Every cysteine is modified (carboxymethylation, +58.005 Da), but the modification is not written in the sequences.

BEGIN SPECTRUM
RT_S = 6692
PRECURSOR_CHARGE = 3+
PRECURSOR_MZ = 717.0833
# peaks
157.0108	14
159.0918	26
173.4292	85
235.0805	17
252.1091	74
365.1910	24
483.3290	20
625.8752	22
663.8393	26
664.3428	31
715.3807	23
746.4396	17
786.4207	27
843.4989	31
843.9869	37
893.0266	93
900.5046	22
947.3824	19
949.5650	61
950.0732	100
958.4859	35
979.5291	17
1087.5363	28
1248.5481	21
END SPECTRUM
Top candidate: NHLVLYRQLLLAGLQNAGR, 90%
Molecular formula: C96H161N31O25
Theoretical neutral mass: 2148.2280 Da
Explained intensity: 56%
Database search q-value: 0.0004
Precursor neutral mass: 2148.228 Da
Order not shown by the fragments: N1-H2, L5-L10, L14-R19
Peak annotations:
ion	m/z
b2-NH3	235.0805
b2	252.1091
b3	365.1910
b10++	625.8752
y7	715.3807
b13++	746.4396
y8	786.4207
y15++	843.4989
y16++	893.0266
y17++	949.5650
y17++ M+1	950.0732

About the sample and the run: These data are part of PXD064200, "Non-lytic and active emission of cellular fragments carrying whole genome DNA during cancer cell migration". The sample material stems from Mus musculus. Proteins were cut into peptides with trypsin. Spectrometer: Orbitrap Fusion.